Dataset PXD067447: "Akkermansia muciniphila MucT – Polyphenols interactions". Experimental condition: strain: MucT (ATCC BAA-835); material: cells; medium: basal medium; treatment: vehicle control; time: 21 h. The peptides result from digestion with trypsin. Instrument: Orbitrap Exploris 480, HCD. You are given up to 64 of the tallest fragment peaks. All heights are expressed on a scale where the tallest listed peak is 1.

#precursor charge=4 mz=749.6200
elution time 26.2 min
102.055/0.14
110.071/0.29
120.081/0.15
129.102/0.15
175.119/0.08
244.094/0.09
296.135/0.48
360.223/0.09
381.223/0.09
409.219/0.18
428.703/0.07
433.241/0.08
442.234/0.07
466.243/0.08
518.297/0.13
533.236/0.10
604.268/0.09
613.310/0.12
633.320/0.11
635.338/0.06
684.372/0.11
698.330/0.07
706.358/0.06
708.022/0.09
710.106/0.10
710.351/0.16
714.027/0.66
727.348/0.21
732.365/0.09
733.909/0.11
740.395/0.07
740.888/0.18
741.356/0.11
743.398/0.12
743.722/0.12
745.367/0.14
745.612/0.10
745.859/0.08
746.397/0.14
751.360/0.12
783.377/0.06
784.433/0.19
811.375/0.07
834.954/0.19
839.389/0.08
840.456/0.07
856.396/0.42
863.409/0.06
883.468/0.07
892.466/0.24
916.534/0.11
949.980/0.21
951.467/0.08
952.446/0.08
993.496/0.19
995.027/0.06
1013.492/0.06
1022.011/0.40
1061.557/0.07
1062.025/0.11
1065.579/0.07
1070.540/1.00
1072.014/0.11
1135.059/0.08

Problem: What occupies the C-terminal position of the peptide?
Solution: R, arginine.

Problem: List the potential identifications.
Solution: TGHIGFNEPGSDDTTVTRQVHLDELTR, probability 99%

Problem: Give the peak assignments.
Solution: E immonium 102.055; H immonium 110.071; F immonium 120.081; y(1) 175.119; internal NE 244.094; b(3) 296.135; a(4) 381.223; b(4) 409.219; b(8) 2+ 428.703; y(7) 2+ 442.234; b(5) 466.243; y(4) 518.297; b(6) 613.310; y(5) 633.320; y(11) 2+ 684.372; y(25) 4+ 710.106; y(25) 4+ isotope 710.351; y(19) 3+ 714.027; b(7) 727.348; y(12) 2+ 733.909; parent-NH3 4+ 745.367; parent-NH3 4+ isotope 745.612; parent-NH3 4+ 2nd isotope 745.859; y(6) 746.397; y(13) 2+ 784.433; y(14) 2+ 834.954; b(8) 856.396; y(7) 883.468; y(15) 2+ 892.466; y(16) 2+ 949.980; y(17) 2+ 993.496; y(18)-NH3 2+ 1013.492; y(18) 2+ 1022.011; y(19)-NH3 2+ 1062.025; y(19) 2+ 1070.540; y(20) 2+ 1135.059